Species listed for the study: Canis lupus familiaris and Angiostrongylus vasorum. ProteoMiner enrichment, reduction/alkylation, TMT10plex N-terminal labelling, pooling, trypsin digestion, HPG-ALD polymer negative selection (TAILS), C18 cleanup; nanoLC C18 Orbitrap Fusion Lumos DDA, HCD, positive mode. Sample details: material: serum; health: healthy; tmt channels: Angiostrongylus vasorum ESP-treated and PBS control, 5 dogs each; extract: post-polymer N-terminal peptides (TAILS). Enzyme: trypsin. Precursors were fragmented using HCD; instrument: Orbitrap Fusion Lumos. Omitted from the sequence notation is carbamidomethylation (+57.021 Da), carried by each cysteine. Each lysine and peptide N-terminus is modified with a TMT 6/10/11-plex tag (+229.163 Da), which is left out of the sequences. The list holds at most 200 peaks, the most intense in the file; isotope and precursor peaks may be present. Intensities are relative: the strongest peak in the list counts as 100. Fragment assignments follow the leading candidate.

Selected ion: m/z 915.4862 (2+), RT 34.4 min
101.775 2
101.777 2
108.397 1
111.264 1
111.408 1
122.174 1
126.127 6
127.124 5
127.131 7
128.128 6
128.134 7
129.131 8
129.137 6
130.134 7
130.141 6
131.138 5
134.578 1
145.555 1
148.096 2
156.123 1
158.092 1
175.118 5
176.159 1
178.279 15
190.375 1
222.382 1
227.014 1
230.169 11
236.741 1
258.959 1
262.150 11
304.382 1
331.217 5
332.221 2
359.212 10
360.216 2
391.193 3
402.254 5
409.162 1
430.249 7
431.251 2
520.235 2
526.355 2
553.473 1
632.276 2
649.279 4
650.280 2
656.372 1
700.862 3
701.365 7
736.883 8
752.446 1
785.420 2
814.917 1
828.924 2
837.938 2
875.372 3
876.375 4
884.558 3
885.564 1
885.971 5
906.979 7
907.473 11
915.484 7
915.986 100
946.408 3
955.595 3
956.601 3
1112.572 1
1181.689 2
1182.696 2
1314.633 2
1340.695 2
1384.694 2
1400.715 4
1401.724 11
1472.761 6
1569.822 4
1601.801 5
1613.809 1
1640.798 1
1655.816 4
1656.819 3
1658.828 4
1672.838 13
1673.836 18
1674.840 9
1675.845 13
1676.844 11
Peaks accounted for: reporter ion at 126.127; reporter ion at 127.124; reporter ion at 127.131; reporter ion at 128.128; reporter ion at 128.134; reporter ion at 129.131; reporter ion at 129.137; reporter ion at 130.134; reporter ion at 130.141; reporter ion at 131.138; y1-NH3+ at 158.092; y1+ at 175.118; intact tag at 230.169; y2+ at 262.150; a1+ at 331.217; a1+ isotope at 332.221; b1+ at 359.212; b1+ isotope at 360.216; y3+ at 391.193; a2+ at 402.254; b2+ at 430.249; b2+ isotope at 431.251; y4+ at 520.235; int(APK) at 526.355; y5+ at 649.279; y5+ isotope at 650.280; y10++ at 700.862; int(PKAPE) at 752.446; y7+ at 875.372; b4+ at 884.558; b4+ isotope at 885.564; precursor++ at 915.484; y8+ at 946.408; b5+ at 955.595; b5+ isotope at 956.601; b7+ at 1181.689; b7+ isotope at 1182.696; y10+ at 1400.715
Possible sequences:
* EAPKAPEEEESR 99%
Formula: C72[13C]8H130N18[15N]2O28; Calculated mass: 1828.9573 Da; Cleavages seen: 9 of 11